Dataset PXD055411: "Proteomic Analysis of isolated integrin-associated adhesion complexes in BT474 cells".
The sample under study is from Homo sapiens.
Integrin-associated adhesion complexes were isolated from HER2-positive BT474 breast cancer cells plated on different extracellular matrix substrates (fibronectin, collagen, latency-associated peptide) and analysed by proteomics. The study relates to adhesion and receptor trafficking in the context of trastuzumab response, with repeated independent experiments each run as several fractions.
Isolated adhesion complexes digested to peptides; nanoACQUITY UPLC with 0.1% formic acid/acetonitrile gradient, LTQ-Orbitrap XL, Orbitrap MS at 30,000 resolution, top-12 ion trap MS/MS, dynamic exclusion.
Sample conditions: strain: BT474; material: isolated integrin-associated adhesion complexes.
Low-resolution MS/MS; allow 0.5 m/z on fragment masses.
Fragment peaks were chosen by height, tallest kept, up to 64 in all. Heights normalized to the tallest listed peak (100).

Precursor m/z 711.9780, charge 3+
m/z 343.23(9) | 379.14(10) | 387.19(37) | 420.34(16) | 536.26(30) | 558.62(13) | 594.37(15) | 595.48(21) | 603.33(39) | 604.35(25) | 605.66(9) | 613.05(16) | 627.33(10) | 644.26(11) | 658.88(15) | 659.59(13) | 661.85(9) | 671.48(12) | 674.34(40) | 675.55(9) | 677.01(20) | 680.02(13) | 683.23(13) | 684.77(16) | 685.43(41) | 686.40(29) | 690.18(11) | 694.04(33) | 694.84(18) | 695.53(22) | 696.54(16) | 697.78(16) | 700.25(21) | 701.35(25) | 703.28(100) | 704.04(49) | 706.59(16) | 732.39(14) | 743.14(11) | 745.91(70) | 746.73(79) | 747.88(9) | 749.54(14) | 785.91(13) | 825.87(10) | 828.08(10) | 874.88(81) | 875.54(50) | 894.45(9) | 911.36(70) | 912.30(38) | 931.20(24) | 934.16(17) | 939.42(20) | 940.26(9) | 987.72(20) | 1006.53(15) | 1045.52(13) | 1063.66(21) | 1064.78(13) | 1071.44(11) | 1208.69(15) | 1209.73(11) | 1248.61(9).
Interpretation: C(cam)PEPC(cam)PPPKC(cam)PEPC(cam)PSPK
Match probability: 60%
Lower-ranked matches: C(cam)PEPC(cam)PPPKC(cam)PEPC(cam)PPSK (prob. 25%)
More than one peptide fits the precursor and some of the fragments.
Fragment annotation (top candidate): 685.43 y(6), 911.36 y(8), 1071.44 y(9), 536.26 y(9)^2+, 697.78 y(12)^2+, 745.91 y(13)^2+, 825.87 y(14)^2+, 874.88 y(15)^2+, 939.42 y(16)^2+, 987.72 y(17)^2+, 658.88 y(17)^3+, 387.19 b(3), 644.26 b(5), 1063.66 b(9), 603.33 b(10)-H2O^2+, 912.30 y(8) isotope, 1064.78 b(9) isotope